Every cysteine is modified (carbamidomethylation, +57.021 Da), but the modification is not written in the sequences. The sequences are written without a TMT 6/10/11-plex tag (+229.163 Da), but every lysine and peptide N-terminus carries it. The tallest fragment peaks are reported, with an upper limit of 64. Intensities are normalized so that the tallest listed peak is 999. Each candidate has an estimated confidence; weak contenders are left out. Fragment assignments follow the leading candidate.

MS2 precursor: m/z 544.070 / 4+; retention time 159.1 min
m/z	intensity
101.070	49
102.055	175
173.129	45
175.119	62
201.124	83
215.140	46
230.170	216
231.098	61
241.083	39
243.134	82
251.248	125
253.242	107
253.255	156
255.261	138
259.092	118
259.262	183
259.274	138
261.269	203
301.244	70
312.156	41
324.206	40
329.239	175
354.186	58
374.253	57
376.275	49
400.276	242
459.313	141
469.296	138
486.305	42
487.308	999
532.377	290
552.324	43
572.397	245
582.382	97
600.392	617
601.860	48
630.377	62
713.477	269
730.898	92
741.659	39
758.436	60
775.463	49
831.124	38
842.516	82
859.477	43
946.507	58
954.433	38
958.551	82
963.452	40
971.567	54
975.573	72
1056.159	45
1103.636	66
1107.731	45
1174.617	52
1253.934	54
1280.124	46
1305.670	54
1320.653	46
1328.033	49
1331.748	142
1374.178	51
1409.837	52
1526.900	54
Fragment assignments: 175.12 y1 +R, 532.38 y2 +K, 324.21 y3++ +D, 775.46 y4 +Q, 975.57 y6 +SL, 1103.64 y7 +Q, 552.32 y7++, 601.86 y8++ +V, 1331.75 y9 +E, 730.90 y10++ +E, 329.24 b1 +V, 400.28 b2 +A, 487.31 b3 +S, 600.39 b4 +I, 713.48 b5 +L, 842.52 b6 +E, 971.57 b7 +E, 630.38 y3-NH3, 758.44 y4-NH3, 958.55 y6-NH3, 469.30 b3-H2O, 582.38 b4-H2O, 301.24 a1, 459.31 a3, 572.40 a4, 173.13 SI-CO internal, 201.12 SI internal, 215.14 LE-CO internal, 231.10 EE-CO internal, 241.08 EE-H2O internal, 243.13 LE internal, 259.09 EE internal, 101.07 imm. Q, 102.06 imm. E, 230.17 whole tag
Shortlist:
* VASILEEVQSLQDKR [99%]
Explained intensity: 71% | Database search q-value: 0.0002 | Observed mass: 2172.251 Da

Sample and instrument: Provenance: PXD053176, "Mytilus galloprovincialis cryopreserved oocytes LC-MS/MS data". The sample was obtained from Mytilus galloprovincialis. Sample conditions: material: oocytes; multiplexed conditions: seawater control, DMSO 1.5 M, ethylene glycol 1.5 M, each cryoprotectant with flash freezing or monitored slow freezing; fraction: 6. For digestion, trypsin was used. Measurements were performed with LTQ Orbitrap Elite as the instrument.